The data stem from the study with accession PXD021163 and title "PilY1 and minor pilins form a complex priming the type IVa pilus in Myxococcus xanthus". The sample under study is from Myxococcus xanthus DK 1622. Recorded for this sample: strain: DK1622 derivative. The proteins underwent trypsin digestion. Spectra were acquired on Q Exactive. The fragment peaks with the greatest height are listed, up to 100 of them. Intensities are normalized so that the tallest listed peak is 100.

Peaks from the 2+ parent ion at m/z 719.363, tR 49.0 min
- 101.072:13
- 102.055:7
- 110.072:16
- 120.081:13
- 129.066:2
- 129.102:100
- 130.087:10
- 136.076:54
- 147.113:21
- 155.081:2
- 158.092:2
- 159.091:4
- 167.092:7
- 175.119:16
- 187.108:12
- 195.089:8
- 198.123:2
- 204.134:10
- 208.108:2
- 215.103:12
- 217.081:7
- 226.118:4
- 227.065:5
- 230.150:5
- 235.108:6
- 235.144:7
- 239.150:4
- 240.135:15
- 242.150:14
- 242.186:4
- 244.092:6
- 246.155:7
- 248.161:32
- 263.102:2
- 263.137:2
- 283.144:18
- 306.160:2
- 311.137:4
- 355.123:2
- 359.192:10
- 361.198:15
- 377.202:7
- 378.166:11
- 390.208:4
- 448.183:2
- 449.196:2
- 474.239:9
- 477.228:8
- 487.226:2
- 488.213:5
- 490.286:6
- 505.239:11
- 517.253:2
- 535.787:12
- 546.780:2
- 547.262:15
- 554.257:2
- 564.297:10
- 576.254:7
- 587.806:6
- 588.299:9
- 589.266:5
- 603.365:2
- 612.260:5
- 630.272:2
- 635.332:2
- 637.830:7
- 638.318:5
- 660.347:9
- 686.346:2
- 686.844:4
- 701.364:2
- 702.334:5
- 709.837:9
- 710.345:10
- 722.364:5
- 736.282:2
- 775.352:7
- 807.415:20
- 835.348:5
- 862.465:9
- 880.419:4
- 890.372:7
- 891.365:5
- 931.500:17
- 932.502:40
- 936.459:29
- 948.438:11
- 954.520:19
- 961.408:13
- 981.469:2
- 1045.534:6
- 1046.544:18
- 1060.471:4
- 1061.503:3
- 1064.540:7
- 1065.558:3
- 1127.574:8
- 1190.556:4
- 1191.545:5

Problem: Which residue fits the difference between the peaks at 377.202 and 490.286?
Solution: The interval measures 113.084 and matches leucine or isoleucine (L/I), residue mass 113.084.

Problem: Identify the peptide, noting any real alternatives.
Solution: YFGHAC(+57.02)VLLETK (0.99)

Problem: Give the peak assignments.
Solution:
102.06 → imm E
110.07 → imm H
120.08 → imm F
129.10 → y1-H2O
130.09 → y1-NH3
136.08 → imm Y
147.11 → y1
230.15 → y2-H2O
248.16 → y2
283.14 → a2
311.14 → b2
359.19 → y3-H2O
377.20 → y3
490.29 → y4
535.79 → y9²⁺
564.30 → y10²⁺
576.25 → b5
603.37 → y5
637.83 → y11²⁺
710.35 → p-H2O²⁺
736.28 → b6
835.35 → b7
862.47 → y7
948.44 → b8
1061.50 → b9
1127.57 → y10
1190.56 → b10
Another precursor seems to contribute: DVYVADWDGGNAR, charge 2, m/z 719.32; its peaks: y1 175.12, b2 215.10, y2 246.16, b3 378.17, y5 474.24, b4 477.23, y6 589.27, y8 890.37, y9 961.41, y10 1060.47